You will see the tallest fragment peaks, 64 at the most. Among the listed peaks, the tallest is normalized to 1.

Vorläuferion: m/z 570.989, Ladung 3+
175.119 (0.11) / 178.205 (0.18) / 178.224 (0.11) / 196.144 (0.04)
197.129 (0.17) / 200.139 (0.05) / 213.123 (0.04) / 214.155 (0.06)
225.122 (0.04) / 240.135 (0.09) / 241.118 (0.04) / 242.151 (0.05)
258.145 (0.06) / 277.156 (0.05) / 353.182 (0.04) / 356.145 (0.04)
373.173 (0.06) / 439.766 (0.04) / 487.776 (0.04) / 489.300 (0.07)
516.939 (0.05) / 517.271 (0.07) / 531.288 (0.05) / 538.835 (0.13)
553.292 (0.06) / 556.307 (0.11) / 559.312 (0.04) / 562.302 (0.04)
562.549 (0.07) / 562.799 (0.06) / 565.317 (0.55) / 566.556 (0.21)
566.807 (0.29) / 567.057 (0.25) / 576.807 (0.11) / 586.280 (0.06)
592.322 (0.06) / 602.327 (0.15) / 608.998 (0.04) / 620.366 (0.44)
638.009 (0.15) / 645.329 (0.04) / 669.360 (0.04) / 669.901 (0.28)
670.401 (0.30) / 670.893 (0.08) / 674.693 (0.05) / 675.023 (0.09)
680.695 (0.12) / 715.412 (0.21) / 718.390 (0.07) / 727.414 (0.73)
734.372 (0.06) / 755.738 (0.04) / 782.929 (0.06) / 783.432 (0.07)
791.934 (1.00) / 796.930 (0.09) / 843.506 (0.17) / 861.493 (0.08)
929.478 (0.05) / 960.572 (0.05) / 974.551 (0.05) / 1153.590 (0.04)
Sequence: KEDVYVVGTILRYR
Est. probability: 0.99
Theoretical neutral mass: 1709.9465 Da
Bond coverage: 8 of 13
Assignments: 175.119 (y1) | 439.766 (y7(2+)) | 489.300 (y8(2+)) | 538.835 (y9(2+)) | 620.366 (y10(2+)) | 669.901 (y11(2+)) | 727.414 (y12(2+)) | 791.934 (y13(2+)) | 258.145 (b2) | 373.173 (b3) | 734.372 (b6) | 861.493 (y7-NH3) | 960.572 (y8-NH3) | 782.929 (y13-H2O(2+)) | 240.135 (b2-H2O) | 241.118 (b2-NH3) | 356.145 (b3-NH3) | 565.317 (precursor-NH3(3+)) | 670.401 (y11(2+) iso1) | 783.432 (y13-H2O(2+) iso1)

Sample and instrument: Material from Macaca mulatta was analysed. Digestion was done with trypsin. These are HCD spectra acquired on Orbitrap Fusion Lumos.